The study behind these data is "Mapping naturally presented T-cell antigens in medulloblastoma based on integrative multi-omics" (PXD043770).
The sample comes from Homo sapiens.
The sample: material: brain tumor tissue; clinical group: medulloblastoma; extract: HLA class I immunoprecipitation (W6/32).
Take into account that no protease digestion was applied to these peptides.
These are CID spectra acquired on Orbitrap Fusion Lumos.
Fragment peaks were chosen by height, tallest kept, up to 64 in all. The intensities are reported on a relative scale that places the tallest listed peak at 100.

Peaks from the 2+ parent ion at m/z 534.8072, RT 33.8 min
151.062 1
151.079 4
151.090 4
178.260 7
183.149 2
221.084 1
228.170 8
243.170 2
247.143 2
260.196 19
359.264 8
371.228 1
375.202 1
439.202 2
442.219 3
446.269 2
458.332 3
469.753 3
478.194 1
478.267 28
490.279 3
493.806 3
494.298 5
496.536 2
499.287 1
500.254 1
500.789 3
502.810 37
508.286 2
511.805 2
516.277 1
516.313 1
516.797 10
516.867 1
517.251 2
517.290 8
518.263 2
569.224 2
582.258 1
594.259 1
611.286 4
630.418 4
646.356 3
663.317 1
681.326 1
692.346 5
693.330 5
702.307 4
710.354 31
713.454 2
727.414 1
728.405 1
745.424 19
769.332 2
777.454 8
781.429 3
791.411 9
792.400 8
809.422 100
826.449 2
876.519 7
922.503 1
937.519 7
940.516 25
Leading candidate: KYM(+15.99)TAVVKL (0.99)
Calculated monoisotopic mass: 1067.6049 Da | Matched intensity: 73% | Bonds covered: 7 of 8 | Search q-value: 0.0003 | Measured neutral mass: 1067.600 Da | Order taken from the database: T4-A5
Ion assignments: 809.42 b(7), 502.81 precursor-64^2, 710.35 b(6), 940.52 y(8), 745.42 b(7)-64, 260.20 y(2), 791.41 b(7)-18, 228.17 internal VK, 792.40 b(7)-17, 777.45 y(7), 359.26 y(3), 876.52 y(8)-64, 937.52 b(8), 692.35 b(6)-18, 693.33 b(6)-17, 630.42 y(6), 611.29 b(5), 646.36 b(6)-64, 781.43 a(7), 458.33 y(4), 243.17 y(2)-17, 439.20 b(3), 713.45 y(7)-64, 922.50 y(8)-18, 375.20 b(3)-64, 594.26 b(5)-17, 371.23 internal TAVV